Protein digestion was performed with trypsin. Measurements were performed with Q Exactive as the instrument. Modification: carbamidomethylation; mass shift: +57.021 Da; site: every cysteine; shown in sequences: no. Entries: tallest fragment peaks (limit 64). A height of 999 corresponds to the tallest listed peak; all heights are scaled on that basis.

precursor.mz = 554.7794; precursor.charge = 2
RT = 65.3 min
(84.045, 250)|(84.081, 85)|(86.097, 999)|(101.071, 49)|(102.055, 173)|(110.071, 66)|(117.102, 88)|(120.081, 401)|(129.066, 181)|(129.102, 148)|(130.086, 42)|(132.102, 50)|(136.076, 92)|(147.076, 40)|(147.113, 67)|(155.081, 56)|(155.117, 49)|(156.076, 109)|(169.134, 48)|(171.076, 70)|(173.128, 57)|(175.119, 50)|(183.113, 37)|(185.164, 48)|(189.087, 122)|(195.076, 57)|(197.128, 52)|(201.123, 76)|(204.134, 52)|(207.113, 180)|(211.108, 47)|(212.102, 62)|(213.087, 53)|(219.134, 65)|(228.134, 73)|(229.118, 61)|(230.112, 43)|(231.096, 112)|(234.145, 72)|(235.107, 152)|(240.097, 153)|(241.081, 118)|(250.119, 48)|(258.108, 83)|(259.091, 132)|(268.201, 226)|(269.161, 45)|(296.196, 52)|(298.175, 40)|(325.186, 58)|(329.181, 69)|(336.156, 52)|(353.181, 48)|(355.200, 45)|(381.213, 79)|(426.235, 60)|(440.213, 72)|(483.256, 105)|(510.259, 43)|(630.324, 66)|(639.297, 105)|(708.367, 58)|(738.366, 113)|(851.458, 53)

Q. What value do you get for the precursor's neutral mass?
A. 1107.544 Da, where the mass equals 2 times (m/z − 1.00728).

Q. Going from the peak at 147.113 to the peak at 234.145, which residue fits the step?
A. Measured gap 87.032 versus residue mass 87.032: a match to serine (S).

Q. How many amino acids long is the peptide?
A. Residue count: 9.

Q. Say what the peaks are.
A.
- y1, 147.11
- y2, 234.15
- y3, 381.21
- y4, 510.26
- y5, 639.30
- y6, 738.37
- y7, 851.46
- b2, 258.11
- y1-18, 129.10
- y1-17, 130.09
- b2-18, 240.10
- b2-17, 241.08
- b3-18, 353.18
- a1, 102.06
- a2, 230.11
- internal VE-28, 201.12
- internal FS-28, 207.11
- internal VE-18, 211.11
- internal VE, 229.12
- internal EE-28, 231.10
- internal FS, 235.11
- internal EE, 259.09
- imm. E-18, 84.05
- imm. K-17, 84.08
- imm. L/I, 86.10
- imm. Q, 101.07
- imm. F, 120.08

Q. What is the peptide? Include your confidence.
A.
1. EQIVEEFSK 99%